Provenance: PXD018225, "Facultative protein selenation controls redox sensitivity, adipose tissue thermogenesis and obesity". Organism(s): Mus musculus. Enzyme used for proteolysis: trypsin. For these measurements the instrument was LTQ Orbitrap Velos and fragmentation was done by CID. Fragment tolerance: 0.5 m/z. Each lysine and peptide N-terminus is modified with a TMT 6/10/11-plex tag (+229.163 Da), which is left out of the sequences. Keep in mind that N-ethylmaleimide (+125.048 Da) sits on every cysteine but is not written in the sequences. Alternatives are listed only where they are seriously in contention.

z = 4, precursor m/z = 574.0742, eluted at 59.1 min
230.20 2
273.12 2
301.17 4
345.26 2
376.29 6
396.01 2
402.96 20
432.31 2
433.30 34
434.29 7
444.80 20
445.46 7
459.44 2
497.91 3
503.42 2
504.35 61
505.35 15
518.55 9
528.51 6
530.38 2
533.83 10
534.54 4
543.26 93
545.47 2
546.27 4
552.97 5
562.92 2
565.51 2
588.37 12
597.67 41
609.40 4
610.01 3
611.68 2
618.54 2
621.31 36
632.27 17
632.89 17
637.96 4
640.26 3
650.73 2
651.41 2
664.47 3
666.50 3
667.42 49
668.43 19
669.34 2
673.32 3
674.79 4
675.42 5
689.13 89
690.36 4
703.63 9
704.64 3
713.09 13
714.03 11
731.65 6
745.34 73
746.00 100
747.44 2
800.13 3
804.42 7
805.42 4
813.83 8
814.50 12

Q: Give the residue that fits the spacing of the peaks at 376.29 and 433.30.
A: Gap: 57.01 | Match: glycine (G) | Residue mass: 57.02

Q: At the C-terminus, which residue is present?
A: K = lysine.

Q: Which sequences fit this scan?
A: DKADFCIIHYAGK (near certain)

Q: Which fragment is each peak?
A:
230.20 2 ?
273.12 2 ?
301.17 4 ?
345.26 2 b1
376.29 6 y1
396.01 2 ?
402.96 20 y5^2+
432.31 2 ?
433.30 34 y2
434.29 7 y2 M+1
444.80 20 b4^2+
445.46 7 ?
459.44 2 ?
497.91 3 ?
503.42 2 ?
504.35 61 y3
505.35 15 y3 M+1
518.55 9 b5^2+
528.51 6 ?
530.38 2 ?
533.83 10 ?
534.54 4 ?
543.26 93 b9^3+
545.47 2 ?
546.27 4 ?
552.97 5 ?
562.92 2 ?
565.51 2 ?
588.37 12 ?
597.67 41 b10^3+
609.40 4 ?
610.01 3 ?
611.68 2 ?
618.54 2 ?
621.31 36 b11^3+
632.27 17 b6^2+
632.89 17 ?
637.96 4 ?
640.26 3 ?
650.73 2 ?
651.41 2 ?
664.47 3 ?
666.50 3 ?
667.42 49 y4
668.43 19 y4 M+1
669.34 2 ?
673.32 3 ?
674.79 4 ?
675.42 5 ?
689.13 89 b7^2+
690.36 4 ?
703.63 9 y9^2+
704.64 3 ?
713.09 13 ?
714.03 11 ?
731.65 6 ?
745.34 73 b8^2+ or a3
746.00 100 ?
747.44 2 ?
800.13 3 ?
804.42 7 y5
805.42 4 y5 M+1
813.83 8 ?
814.50 12 ?

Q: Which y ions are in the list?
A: y1, y2, y3, y4, y5 and y9.

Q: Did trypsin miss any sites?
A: Count: 1. Location: after K2.